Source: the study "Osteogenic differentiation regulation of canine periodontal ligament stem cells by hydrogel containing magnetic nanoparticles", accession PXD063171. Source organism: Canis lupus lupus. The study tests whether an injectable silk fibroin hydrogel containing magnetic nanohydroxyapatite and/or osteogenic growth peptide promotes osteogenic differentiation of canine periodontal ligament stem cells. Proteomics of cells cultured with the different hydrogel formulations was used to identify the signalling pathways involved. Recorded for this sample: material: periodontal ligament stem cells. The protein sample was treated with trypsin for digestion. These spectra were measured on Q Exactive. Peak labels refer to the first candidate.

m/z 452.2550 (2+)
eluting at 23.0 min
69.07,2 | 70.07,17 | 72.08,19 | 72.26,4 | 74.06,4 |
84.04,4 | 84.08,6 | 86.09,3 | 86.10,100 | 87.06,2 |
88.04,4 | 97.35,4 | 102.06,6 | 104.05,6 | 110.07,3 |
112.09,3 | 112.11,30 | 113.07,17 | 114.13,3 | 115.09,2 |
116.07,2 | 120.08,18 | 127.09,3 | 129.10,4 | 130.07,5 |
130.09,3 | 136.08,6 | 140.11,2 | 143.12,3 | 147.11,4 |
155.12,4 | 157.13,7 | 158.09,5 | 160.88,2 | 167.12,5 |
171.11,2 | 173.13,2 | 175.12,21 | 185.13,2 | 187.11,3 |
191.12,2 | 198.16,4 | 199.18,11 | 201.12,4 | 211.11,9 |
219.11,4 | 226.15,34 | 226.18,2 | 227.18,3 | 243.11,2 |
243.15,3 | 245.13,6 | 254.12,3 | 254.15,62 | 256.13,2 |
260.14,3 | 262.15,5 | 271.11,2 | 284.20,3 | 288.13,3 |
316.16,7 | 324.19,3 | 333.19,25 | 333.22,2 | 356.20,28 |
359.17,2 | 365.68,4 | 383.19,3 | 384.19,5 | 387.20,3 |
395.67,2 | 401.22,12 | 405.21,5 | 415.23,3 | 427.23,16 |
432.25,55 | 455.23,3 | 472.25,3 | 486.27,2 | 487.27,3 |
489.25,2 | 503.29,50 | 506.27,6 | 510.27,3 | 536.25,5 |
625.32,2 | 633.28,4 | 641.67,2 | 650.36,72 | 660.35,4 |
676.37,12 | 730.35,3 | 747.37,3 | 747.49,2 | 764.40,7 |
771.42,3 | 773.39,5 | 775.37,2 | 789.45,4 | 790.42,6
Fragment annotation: y1 175.12 | y2 262.15 | y3 333.19 | y4 432.25 | y5 503.29 | y6 650.36 | y7 764.40 | b1 140.11 | b2 254.15 | b3 401.22 | b4 472.25 | y1-NH3 158.09 | y2-NH3 245.13 | y3-NH3 316.16 | y4-NH3 415.23 | y7-NH3 747.37 | b3-NH3 384.19 | b4-NH3 455.23 | a1 112.11 | a2 226.15 | int. AV-CO 143.12 | int. AV 171.11 | int. FA-CO 191.12 | int. FA 219.11 | immonium V 72.08 | immonium L/I 86.10 | immonium N 87.06 | immonium R-NH3 112.09 | immonium F 120.08
Best candidate: [Delta:H(2)C(2)]-LNFAVASR
Assignment confidence: medium
Neutral mass: 902.495 Da